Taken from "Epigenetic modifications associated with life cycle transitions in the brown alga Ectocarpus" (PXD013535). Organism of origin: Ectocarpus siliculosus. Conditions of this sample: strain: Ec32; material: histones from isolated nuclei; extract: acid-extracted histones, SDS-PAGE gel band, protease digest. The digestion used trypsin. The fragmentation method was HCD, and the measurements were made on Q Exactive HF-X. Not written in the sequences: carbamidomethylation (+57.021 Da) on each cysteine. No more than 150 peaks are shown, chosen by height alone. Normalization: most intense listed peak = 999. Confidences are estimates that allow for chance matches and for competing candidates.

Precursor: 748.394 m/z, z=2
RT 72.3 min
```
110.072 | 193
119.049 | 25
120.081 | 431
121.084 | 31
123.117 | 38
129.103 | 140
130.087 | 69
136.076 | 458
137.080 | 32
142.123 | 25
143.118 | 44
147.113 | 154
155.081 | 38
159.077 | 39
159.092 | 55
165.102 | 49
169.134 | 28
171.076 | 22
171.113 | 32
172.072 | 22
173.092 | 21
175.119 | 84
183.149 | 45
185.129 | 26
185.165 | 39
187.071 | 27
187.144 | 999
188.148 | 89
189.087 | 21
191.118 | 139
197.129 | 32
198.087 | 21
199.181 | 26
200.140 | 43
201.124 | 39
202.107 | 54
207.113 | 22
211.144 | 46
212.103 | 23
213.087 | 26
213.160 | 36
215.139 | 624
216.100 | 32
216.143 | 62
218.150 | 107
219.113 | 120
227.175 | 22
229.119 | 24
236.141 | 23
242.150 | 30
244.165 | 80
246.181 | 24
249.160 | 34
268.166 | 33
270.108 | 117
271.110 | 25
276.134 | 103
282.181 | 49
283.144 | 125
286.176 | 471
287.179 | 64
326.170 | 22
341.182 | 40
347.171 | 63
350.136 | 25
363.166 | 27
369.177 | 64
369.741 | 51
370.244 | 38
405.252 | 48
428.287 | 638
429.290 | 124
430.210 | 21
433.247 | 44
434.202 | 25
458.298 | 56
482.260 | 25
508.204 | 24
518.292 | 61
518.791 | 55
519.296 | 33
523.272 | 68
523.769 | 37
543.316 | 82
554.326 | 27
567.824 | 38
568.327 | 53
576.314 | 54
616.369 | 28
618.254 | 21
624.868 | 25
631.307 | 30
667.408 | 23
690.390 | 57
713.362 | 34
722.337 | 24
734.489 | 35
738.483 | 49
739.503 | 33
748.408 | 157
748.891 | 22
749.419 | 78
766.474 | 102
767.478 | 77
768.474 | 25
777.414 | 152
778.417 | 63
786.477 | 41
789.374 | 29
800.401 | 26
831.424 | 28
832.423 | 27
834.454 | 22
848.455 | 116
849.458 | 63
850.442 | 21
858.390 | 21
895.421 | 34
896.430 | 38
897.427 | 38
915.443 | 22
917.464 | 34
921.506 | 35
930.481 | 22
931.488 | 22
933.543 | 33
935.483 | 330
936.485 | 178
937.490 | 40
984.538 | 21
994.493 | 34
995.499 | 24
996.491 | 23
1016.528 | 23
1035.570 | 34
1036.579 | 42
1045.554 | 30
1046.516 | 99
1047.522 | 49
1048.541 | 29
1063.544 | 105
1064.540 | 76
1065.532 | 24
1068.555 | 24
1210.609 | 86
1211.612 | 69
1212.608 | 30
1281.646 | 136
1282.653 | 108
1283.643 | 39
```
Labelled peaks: Imm-F = 120.081, Imm-F M+1 = 121.084, y1-H2O = 129.103, y1-NH3 = 130.087, y1 = 147.113, int. SA = 159.077, int. PL-CO = 183.149, int. IA = 185.129, a2 = 187.144, a2 M+1 = 188.148, int. AF-CO = 191.118, b2-H2O = 197.129, int. QS-H2O = 198.087, y2-H2O = 200.140, y2-NH3 = 201.124, int. PL = 211.144, int. DP = 213.087, b2 = 215.139, int. QS = 216.100, b2 M+1 = 216.143, y2 = 218.150, int. AF = 219.113, b3-H2O = 268.166, int. FQ = 276.134, int. PLA = 282.181, b3 = 286.176, b3 M+1 = 287.179, int. DPL = 326.170, int. AFQ = 347.171, int. SFD = 350.136, int. FQS = 363.166, a4 = 405.252, y4 = 428.287, y4 M+1 = 429.290, b4 = 433.247, int. AFQS = 434.202, y10-H2O++ = 523.272, y10-H2O++ M+1 = 523.769, y5 = 543.316, b6-NH3 = 631.307, y6 = 690.390, y7 = 777.414, y7 M+1 = 778.417, b8-NH3 = 789.374, y8-NH3 = 831.424, y8-NH3 M+1 = 832.423, y8 = 848.455, y8 M+1 = 849.458, y9 = 935.483, y9 M+1 = 936.485, y9 M+2 = 937.490, y10-NH3 = 1046.516, y10-NH3 M+1 = 1047.522, y10 = 1063.544, y10 M+1 = 1064.540, y11 = 1210.609, y11 M+1 = 1211.612, y11 M+2 = 1212.608, y12 = 1281.646, y12 M+1 = 1282.653
ID: TIAFQSASFDPLAK, near certain, 99%
Modifications: none; Chemical formula: C69H106N16O21; Monoisotopic mass: 1494.7718 Da; Explained intensity: 64%; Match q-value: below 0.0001; Protein match: Aldehyde dehydrogenase (Esi_0308_0033, D7FWM1); Position in protein: 511-524; Order not shown by the fragments: T1-I2, P11-L12
Apparently also in the isolation window: WRKPVVPGDVLVM(ox)EMELVK (3+), giving y2 = 246.181, b5 = 667.408, b6 = 766.474, y8 = 994.493, b9 = 1035.570